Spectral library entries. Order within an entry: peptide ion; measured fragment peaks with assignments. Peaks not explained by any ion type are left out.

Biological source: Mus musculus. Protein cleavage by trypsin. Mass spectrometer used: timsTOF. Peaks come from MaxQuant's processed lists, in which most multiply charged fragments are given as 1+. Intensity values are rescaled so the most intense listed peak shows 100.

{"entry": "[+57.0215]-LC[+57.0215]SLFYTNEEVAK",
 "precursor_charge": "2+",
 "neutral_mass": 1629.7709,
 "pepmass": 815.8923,
 "data": [[120.081, 42, "immonium F"], [129.103, 47, "y1-H2O"], [130.087, 15, "y1-NH3"], [133.043, 19, "immonium C(cam)"], [136.076, 61, "immonium Y"], [143.118, 100, "a1"], [147.113, 18, "y1"], [200.140, 11, "y2-H2O"], [201.124, 16, "y2-NH3"], [216.098, 8, "TN internal"], [303.148, 9, "a2"], [331.143, 12, "b2"], [400.167, 9, "b3-H2O"], [418.177, 11, "b3"], [513.249, 9, "b4-H2O"], [953.459, 22, "y8"], [1100.536, 16, "y9"], [1300.647, 18, "y11"], [1460.676, 10, "y12"]]}
Conf.: probable, 85%

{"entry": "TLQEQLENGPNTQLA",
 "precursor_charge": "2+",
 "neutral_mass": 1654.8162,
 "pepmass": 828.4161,
 "data": [[187.144, 100, "a2"], [197.129, 23, "b2-H2O"], [203.139, 46, "y2"], [215.139, 55, "b2"], [313.187, 21, "y3-H2O"], [343.198, 48, "b3"], [386.166, 25, "QEQ internal"], [414.198, 20, "LENG internal"], [441.209, 17, "PNTQ internal"], [454.229, 20, "b4-H2O"], [472.240, 29, "b4"], [582.285, 16, "b5-H2O"], [600.295, 32, "b5"], [713.383, 42, "b6"], [842.424, 21, "b7"], [1013.486, 22, "b9"]]}
Conf.: confident, 99%